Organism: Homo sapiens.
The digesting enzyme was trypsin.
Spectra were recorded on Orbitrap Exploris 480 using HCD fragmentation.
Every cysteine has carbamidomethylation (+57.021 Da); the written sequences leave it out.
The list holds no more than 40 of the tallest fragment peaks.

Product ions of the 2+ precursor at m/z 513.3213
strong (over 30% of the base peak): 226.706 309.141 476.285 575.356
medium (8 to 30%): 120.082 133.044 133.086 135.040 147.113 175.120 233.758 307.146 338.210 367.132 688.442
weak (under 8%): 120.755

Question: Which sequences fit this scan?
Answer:
1. (-17.03)-QLLLVSLTR (prob. 0.99)

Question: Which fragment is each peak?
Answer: 575.356 y5 | 476.285 y4 | 338.210 b3 | 688.442 y6 | 175.120 y1

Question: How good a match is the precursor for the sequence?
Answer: Calculated m/z 513.3213 implies an error of 0.0 ppm.

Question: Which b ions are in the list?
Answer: b3.